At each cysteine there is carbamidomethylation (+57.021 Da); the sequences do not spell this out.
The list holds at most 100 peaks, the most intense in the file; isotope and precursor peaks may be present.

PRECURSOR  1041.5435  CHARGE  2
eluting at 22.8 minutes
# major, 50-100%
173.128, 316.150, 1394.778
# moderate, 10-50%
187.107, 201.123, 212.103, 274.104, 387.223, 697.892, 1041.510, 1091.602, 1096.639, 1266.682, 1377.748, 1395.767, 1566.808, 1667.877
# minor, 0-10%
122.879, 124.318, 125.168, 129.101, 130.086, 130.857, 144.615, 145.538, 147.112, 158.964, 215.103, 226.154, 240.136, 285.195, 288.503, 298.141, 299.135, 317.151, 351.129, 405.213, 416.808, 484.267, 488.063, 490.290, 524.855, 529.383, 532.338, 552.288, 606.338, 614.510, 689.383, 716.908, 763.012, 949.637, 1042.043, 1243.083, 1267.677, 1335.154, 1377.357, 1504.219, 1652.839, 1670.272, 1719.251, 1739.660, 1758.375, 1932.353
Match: SIDVTGDPNSPRPKQTLEK, 90%
Modified residues: none
Molecular formula: C88H148N26O32
Monoisotopic mass: 2081.0753 Da
Matched intensity: 58%
Cleavages seen: 8 of 18
Order not shown by the fragments: S1-I2, G6-D7, P8-S10, P11-Q15, T16-E18
Fragment assignments: 129.101 is y(1)-18 | 130.086 is y(1)-17 | 147.112 is y(1) | 173.128 is a(2) | 187.107 is int(DV-28) | 201.123 is b(2) | 212.103 is int(PN) | 215.103 is int(DV) | 226.154 is int(PK) | 274.104 is int(TGD) | 298.141 is b(3)-18 | 299.135 is int(PNS) | 316.150 is b(3) | 317.151 is b(3) 13C | 490.290 is y(4) | 552.288 is int(PNSPR) | 689.383 is y(12)-17^2 | 697.892 is y(12)^2 | 1096.639 is y(9) | 1377.748 is y(12)-17 | 1394.778 is y(12) | 1566.808 is y(14) | 1667.877 is y(15)

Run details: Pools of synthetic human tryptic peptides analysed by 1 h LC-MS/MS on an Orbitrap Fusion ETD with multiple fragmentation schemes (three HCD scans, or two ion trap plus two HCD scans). The method of fragmentation was HCD. No biological sample was used; the peptides were synthesised.